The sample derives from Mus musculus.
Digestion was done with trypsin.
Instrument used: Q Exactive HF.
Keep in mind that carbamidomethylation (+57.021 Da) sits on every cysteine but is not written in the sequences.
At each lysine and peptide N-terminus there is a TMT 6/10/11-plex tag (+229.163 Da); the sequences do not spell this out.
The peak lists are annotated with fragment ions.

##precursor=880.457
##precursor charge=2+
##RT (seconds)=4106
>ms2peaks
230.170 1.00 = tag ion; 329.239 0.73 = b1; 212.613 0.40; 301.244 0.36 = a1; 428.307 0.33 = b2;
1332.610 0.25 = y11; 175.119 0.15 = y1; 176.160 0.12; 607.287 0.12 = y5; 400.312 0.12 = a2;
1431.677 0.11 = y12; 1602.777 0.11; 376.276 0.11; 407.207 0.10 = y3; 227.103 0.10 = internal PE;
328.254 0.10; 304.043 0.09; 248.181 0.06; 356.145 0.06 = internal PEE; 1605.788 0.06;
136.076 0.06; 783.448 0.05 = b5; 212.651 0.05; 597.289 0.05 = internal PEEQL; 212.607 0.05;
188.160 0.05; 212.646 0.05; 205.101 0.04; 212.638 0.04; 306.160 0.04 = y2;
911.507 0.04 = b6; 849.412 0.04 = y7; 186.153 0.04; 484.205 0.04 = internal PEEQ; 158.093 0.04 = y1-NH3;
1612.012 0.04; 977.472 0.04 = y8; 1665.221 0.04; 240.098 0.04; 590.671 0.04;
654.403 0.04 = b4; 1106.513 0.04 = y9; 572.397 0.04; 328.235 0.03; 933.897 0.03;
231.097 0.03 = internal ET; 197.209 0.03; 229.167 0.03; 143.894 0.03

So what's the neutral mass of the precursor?
1758.899 Da, the result of (m/z minus 1.00728) times 2.

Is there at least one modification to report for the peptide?
No, none.

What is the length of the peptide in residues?
Residues: 13.

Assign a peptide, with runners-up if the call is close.
VVPEEQLEAETMR
ID confidence: high, 99%

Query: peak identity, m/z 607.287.
The peak at m/z 607.287 is the ion y5, which here means the last 5 residues (AETMR), charge 1+.

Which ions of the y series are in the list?
y1, y2, y3, y5, y7, y8, y9, y11 and y12.